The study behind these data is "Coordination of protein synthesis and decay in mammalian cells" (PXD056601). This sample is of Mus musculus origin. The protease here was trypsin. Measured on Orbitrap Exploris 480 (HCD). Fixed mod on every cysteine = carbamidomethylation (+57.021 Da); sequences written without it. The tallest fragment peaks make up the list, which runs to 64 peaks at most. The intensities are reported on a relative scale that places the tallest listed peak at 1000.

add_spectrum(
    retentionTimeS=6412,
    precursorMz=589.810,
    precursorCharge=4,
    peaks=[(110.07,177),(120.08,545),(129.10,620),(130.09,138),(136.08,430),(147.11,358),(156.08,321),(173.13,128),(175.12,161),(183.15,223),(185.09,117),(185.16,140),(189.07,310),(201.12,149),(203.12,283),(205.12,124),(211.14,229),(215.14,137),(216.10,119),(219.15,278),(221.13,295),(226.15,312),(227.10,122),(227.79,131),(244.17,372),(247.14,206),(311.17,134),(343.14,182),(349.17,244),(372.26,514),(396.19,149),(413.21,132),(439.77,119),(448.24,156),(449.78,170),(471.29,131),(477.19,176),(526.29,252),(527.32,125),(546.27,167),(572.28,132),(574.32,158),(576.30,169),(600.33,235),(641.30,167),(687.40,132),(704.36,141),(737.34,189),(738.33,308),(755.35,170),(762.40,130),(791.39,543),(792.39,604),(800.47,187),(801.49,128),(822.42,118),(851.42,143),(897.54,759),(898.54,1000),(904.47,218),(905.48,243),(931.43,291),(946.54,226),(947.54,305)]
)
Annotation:
120.08  imm F
129.10  y1-H2O+
130.09  y1-NH3+
147.11  y1+
226.15  y2-H2O+
244.17  y2+
471.29  y5+
600.33  y6+
822.42  b17++
931.43  b10+
Peptide call: MPSFGVSAPGKPSLEASLEVGAPK (0.90)
PTMs: none
Calculated mass: 2355.2144 Da
Intensity explained: 20%
Bond coverage: 6 of 23
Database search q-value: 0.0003
Species: Mus musculus
Precursor neutral mass: 2355.211 Da
Order not fixed by the main ion series: M1-G10, K11-S17, V20-A22
Probable second peptide in the scan: VFLTTAEVISQQVSDK/3 at m/z 588.98, with b2+ 247.14, y3+ 349.17, y4+ 448.24, y5+ 576.30, y6+ 704.36, b7+ 762.40, y7+ 791.39, y8+ 904.47